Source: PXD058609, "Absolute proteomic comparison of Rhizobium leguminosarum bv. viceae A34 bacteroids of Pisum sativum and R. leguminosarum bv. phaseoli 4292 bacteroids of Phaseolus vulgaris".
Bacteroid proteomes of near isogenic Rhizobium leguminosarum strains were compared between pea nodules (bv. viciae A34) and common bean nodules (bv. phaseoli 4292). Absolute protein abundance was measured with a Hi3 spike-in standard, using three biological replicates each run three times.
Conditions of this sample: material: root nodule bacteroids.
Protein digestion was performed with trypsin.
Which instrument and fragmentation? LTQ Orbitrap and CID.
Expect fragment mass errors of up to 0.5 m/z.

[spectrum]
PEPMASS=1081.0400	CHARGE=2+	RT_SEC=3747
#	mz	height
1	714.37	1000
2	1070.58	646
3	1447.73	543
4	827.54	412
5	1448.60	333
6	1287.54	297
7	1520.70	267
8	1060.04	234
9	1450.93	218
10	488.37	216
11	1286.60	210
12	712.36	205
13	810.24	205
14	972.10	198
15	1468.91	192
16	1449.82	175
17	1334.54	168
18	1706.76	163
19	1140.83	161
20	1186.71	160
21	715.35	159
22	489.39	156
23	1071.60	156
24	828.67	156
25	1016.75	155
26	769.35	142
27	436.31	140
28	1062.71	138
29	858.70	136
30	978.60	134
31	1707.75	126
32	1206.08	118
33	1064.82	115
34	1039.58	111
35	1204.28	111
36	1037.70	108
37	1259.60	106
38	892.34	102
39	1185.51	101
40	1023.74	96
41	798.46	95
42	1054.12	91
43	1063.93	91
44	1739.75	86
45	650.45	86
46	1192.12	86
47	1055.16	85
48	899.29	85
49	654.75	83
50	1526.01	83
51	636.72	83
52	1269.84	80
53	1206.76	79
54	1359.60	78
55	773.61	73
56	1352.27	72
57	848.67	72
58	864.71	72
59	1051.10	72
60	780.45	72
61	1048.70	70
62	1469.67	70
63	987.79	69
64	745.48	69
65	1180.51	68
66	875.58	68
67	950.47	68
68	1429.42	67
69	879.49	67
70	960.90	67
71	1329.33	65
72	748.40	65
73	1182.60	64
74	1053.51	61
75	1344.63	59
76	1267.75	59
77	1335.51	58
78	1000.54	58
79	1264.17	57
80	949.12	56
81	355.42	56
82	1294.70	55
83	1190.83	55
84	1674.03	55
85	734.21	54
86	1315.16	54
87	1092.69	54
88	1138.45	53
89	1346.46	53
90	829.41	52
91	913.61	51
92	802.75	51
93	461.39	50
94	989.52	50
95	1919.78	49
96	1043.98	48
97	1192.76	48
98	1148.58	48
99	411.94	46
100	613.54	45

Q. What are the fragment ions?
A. y4 488.37 | y6 +PE 714.37 | y7 +L 827.54 | y9 +GW 1070.58 | y10 +D 1185.51 | y11 +T 1286.60 | y13 +AY 1520.70 | y15 +GE 1706.76 | y17 +NV 1919.78 | b7 712.36 | b8 +Y 875.58 | b11 +TDG 1148.58 | b12 +W 1334.54 | b13 +L 1447.73 | y9-NH3 1053.51 | y6 isotope 715.35 | y7 isotope 828.67 | y9 isotope 1071.60 | b12 isotope 1335.51 | b13 isotope 1448.60 | y15 isotope 1707.75

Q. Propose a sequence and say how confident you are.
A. IKNVGEAYTDGWLPENAQR (0.99)

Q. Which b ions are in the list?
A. b7, b8, b11, b12 and b13.

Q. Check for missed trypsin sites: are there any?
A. 1 skipped, after K2.

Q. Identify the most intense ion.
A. m/z 714.37 is identified as y6, representing the last 6 residues (PENAQR), charge 1+.